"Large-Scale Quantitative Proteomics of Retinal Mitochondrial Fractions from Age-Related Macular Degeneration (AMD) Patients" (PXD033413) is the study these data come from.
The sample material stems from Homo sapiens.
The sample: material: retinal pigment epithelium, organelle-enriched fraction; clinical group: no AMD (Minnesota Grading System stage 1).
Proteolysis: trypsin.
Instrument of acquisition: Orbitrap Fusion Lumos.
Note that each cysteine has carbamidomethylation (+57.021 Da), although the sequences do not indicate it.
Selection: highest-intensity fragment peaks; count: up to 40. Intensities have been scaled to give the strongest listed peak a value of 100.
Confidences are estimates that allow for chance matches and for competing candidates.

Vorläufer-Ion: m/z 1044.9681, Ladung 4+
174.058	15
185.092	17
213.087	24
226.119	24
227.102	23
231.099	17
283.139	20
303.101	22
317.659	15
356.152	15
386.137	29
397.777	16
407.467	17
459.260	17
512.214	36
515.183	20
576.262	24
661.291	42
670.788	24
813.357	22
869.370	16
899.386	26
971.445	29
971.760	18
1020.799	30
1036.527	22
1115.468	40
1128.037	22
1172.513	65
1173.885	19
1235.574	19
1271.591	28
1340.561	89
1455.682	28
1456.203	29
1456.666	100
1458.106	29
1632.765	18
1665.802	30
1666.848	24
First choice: IPNKPEFEDSNPSPLPPDMAPGQSYQPQSESASSSSMDK
Chance of being right: 0.60
Also possible: none of these 0.40
Neutral mass: 4175.843 Da
Ions assigned:
- 899.386: y9
- 1115.468: y11
- 1340.561: y13
- 670.788: y13²⁺
- 1271.591: b11
- 1455.682: b13
- 1665.802: b15
- 226.119: APG internal
- 283.139: PGQ internal